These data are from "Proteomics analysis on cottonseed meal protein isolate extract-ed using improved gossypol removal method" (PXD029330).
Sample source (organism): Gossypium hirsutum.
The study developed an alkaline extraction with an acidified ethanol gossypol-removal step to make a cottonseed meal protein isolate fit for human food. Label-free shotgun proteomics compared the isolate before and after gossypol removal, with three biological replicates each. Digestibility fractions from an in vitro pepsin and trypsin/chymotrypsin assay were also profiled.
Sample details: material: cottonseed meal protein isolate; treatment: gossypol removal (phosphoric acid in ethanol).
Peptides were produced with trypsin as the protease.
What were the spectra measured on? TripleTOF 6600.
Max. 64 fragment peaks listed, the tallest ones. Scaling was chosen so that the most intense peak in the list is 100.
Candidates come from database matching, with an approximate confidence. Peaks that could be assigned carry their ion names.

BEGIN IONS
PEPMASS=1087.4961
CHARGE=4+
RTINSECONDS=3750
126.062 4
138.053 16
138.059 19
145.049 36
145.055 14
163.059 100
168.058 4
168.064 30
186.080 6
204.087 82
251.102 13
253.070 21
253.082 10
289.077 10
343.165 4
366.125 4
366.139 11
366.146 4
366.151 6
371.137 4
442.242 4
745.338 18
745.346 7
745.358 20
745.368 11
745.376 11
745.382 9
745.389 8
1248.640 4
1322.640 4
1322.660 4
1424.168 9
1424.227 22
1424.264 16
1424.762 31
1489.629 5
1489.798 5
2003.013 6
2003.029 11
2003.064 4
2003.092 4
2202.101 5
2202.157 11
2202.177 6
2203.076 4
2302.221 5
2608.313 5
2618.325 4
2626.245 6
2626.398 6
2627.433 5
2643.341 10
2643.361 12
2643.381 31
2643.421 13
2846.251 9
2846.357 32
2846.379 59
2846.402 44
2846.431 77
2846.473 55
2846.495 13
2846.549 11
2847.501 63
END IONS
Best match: unassigned
Precursor neutral mass: 4345.955 Da